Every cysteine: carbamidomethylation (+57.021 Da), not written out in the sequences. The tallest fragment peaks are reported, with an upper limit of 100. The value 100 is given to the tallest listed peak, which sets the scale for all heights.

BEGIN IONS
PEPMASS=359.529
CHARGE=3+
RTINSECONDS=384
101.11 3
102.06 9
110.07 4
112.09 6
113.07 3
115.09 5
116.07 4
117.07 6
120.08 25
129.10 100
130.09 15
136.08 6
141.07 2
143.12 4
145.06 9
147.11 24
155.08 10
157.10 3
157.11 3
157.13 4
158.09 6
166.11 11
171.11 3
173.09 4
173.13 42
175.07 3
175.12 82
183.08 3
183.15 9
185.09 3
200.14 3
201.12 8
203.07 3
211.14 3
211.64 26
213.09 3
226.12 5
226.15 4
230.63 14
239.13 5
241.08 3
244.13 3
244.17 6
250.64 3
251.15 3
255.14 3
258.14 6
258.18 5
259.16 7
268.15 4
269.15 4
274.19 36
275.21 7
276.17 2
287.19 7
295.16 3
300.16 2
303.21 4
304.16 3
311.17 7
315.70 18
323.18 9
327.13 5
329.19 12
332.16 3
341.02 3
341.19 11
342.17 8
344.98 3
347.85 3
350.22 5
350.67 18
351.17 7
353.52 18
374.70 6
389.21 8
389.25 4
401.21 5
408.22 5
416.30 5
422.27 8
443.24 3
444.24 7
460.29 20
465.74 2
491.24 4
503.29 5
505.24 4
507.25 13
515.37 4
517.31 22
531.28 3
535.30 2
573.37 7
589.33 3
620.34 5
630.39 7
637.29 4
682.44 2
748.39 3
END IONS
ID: EAKPNDFKK, probability 98%
Mods: none
Calculated mass: 1075.5662 Da
Matched intensity: 31%
Bond coverage: 5 of 8
Residues the ladder does not order: E1-K3, P4-N5
Fragment matches:
mz,ion
129.10,y1-H2O
211.64,y3^2
120.08,imm. F
147.11,y1
353.52,parent-H2O^3
130.09,y1-NH3
102.06,a1
422.27,y3
275.21,y2
311.17,b3-H2O
374.70,y6^2
258.18,y2-NH3
408.22,b4-H2O
173.09,a2
269.15,y4^2
637.29,b6-H2O
183.08,b2-H2O
748.39,y6
101.11,imm. K
465.74,b8^2

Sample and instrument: The sample was taken from Marchantia polymorpha. Experimental condition: run type: fraction series; material: thallus with rhizoids; pooled conditions: Tak-1, Tak-2, Mpfer-1, Mpmri-1; extract: strong cation exchange fractionation; fraction: SCX fraction 8. Proteins were digested with trypsin. Instrument: Q Exactive Plus; fragmentation: HCD.